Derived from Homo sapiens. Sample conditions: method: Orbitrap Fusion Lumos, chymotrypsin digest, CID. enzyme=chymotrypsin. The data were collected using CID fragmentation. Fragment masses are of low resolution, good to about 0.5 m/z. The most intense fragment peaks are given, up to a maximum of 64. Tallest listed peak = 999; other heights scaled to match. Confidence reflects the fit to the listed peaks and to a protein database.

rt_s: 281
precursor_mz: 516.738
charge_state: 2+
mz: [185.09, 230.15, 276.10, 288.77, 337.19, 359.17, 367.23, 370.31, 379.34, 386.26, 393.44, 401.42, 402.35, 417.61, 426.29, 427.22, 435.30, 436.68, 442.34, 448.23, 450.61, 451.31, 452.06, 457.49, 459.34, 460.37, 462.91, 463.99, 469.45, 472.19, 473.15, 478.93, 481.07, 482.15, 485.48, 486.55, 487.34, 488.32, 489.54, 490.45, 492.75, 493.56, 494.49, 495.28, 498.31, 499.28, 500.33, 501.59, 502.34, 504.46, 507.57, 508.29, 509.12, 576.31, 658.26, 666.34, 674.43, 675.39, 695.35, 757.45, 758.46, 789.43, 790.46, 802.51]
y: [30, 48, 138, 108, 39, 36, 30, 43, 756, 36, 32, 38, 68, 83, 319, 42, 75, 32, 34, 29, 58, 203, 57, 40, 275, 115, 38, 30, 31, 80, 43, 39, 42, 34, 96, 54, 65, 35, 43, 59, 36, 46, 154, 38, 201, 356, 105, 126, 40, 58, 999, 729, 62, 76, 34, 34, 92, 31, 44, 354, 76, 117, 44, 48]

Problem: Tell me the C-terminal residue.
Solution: Y = tyrosine.

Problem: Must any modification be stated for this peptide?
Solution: Yes, as follows: carbamidomethylation on C1.

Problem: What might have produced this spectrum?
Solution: C[Carbamidomethyl]DPRHGKY 0.99

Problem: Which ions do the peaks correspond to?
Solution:
* 276.10 = b2+
* 367.23 = y3+
* 379.34 = y6++
* 426.29 = b7++
* 507.57 = precursor-H2O++
* 666.34 = b5+
* 757.45 = y6+
* 758.46 = y6+ iso1